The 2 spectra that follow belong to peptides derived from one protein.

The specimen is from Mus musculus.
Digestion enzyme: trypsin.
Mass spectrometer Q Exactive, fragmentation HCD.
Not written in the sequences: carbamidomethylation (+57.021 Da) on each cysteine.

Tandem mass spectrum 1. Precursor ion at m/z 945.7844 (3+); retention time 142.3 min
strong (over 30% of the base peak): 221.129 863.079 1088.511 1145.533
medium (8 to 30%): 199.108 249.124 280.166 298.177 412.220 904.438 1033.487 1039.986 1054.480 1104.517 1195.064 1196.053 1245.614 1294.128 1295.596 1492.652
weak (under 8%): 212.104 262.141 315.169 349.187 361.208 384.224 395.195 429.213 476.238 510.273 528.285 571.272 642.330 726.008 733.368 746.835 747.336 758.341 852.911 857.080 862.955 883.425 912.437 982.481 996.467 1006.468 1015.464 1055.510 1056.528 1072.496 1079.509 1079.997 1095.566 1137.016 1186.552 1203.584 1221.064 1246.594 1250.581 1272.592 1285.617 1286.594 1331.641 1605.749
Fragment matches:
y2 +DK 262.141
y3 +V 361.208
y4 +D 476.238
y6 +KE 733.368
y8 +GN 904.438
y9 +E 1033.487
y10 +A 1104.517
y11 +V 1203.584
y13 +CQ(+0.98) 1492.652
y13++ 746.835
y14 +I 1605.749
y15++ +V 852.911
y18++ +TGE 996.467
y19++ +S 1039.986
y20++ +P 1088.511
y21++ +N 1145.533
y22++ +V 1195.064
y24++ +PT 1294.128
y24+++ 863.079
b2 +TF 249.124
y9-H2O 1015.464
y11-NH3 1186.552
y20-H2O++ 1079.509
y20-NH3++ 1079.997
y21-NH3++ 1137.016
y24-NH3++ 1285.617
b4-H2O 429.213
b5-H2O 528.285
b6-H2O 642.330
a2 221.129
int PT 199.108
int NP 212.104
int PTV-H2O 280.166
int PTV 298.177
int TVN 315.169
int PTVN 412.220
int PSTGEV 571.272
y13++ iso1 747.336
Candidate: TFPTVNPSTGEVICQ(+0.98)VAEGNKEDVDK
Probability correct: 99%

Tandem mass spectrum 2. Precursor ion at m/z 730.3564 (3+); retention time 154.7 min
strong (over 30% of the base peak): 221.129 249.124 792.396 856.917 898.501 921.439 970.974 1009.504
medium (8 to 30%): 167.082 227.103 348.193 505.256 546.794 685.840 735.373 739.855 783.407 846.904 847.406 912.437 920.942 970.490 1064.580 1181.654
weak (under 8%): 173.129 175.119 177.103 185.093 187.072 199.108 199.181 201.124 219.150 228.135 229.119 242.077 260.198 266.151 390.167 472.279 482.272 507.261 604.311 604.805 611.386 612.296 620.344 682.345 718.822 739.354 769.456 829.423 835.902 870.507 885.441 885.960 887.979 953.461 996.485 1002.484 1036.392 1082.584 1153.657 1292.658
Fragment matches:
y1 +R 175.119
y8++ 482.272
y9++ +E 546.794
y10++ +D 604.311
y11++ +Y 685.840
y12++ +V 735.373
y13++ +N 792.396
y14++ +E 856.917
y15++ +Q(+0.98) 921.439
y16++ +V 970.974
b2 +TF 249.124
b3 +V 348.193
y15-H2O++ 912.437
a2 221.129
int VQ(+0.98)-CO 201.124
int VQ(+0.98) 229.119
Candidate: TFVQ(+0.98)ENVYDEFVERSVAR
Probability correct: 99%

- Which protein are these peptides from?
  Aldehyde dehydrogenase, mitochondrial (Aldh2, P47738).

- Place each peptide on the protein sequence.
  TFPTVNPSTGEVICQVAEGNKEDVDK (55-80), TFVQENVYDEFVERSVAR (327-344).

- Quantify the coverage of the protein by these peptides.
  8% (44 of 519 residues).